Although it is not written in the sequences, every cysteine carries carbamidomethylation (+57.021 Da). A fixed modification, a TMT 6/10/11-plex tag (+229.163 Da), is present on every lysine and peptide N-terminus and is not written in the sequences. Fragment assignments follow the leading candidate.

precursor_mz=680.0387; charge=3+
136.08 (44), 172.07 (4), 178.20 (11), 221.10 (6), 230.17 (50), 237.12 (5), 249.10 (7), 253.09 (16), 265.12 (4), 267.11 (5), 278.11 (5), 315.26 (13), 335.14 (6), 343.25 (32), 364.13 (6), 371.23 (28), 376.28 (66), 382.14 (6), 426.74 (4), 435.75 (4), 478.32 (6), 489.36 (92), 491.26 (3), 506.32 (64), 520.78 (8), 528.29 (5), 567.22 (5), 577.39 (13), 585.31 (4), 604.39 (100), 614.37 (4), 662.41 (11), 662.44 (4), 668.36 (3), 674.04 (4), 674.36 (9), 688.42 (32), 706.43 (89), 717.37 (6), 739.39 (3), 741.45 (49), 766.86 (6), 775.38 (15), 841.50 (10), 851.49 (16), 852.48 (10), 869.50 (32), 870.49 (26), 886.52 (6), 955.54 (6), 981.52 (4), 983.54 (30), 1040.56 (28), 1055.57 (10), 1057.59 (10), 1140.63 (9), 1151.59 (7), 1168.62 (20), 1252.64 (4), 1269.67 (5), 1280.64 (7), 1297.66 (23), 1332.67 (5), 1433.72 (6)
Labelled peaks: 136.08 is imm. Y | 172.07 is internal-NG | 230.17 is whole tag | 237.12 is internal-TY-CO | 249.10 is internal-EH-H2O | 253.09 is internal-HD | 265.12 is internal-TY | 267.11 is internal-EH | 278.11 is internal-YN | 315.26 is a1+ | 335.14 is internal-YNG | 343.25 is b1+ | 364.13 is internal-EHD-H2O | 371.23 is y4++ | 376.28 is y1+ | 382.14 is internal-EHD | 426.74 is y5-H2O++ | 435.75 is y5++ | 478.32 is a2+ | 489.36 is y2+ | 491.26 is y6-NH3++ | 506.32 is b2+ | 528.29 is y7++ | 577.39 is a3+ | 585.31 is y8++ | 604.39 is y3+ | 674.04 is parent-H2O+++ | 674.36 is parent-NH3+++ | 688.42 is b4-H2O+ | 706.43 is b4+ | 717.37 is y10++ | 741.45 is y4+ | 766.86 is b11-NH3++ | 775.38 is b11++ | 841.50 is a5+ | 851.49 is b5-H2O+ | 852.48 is y5-H2O+ | 869.50 is b5+ | 870.49 is y5+ | 955.54 is a6+ | 981.52 is y6-NH3+ | 983.54 is b6+ | 1040.56 is b7+ | 1055.57 is y7+ | 1140.63 is a8+ | 1151.59 is b8-NH3+ | 1168.62 is b8+ | 1269.67 is a9+ | 1280.64 is b9-NH3+ | 1297.66 is b9+ | 1332.67 is y9+ | 1433.72 is y10+
Candidates, best first:
- LYVTYNGQEHDIK (secure)
Elemental formula: C87[13C]8H146N20[15N]2O27 | Theoretical neutral mass: 2037.0937 Da | Matched intensity: 93% | Cleavages seen: 12 of 12

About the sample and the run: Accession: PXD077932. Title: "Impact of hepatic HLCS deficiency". Material from Mus musculus was analysed. Conditions of this sample: run type: fraction series; material: liver; genotype: Hlcs floxed; time: 24 h fasted; tmt mix: eGFP-injected control and iCre-injected Hlcs liver knockout; fraction: 6. Protein digestion was performed with trypsin. Spectra were recorded on Orbitrap Fusion Lumos using HCD fragmentation.